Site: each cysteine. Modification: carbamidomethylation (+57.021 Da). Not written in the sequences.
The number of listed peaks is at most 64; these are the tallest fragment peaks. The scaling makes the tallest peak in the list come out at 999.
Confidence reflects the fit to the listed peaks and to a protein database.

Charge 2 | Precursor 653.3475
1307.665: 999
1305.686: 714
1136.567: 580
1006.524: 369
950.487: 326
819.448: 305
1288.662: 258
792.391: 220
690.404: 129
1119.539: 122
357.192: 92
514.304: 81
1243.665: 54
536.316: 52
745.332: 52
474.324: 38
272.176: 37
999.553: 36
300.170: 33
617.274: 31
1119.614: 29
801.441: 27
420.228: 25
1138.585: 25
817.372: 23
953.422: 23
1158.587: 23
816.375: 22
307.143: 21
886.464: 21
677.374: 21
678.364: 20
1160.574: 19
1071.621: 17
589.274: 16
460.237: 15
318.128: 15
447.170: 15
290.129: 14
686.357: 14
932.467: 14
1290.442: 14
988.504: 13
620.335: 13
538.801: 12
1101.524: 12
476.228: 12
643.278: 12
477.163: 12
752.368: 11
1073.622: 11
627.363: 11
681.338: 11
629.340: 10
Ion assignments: precursor 1305.686 | y8 1006.524 | y7 792.391 | b3 514.304 | a2 272.176 | b8 999.553 | b2 300.170 | y9 1119.614 | y3 420.228 | y2 307.143 | b7 886.464 | y6 677.374 | b5 686.357 | y8-H2O 988.504 | y5 620.335 | b4 629.340
Putative IDs:
* WLK(hib)DGTVLCK	90%
Mods: hydroxyisobutyrylation on K3; Monoisotopic mass: 1304.6799 Da; Intensity explained: 32%

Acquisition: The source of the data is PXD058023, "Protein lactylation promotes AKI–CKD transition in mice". Source organism: Mus musculus. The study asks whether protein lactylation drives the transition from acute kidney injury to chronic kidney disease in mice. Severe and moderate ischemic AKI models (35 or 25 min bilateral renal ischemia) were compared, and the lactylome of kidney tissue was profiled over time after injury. The sample: material: kidney. Enzyme used for proteolysis: trypsin. The instrument in this experiment was timsTOF Pro. Multiply charged fragments may be listed at their singly charged m/z, since the data were charge-deconvoluted.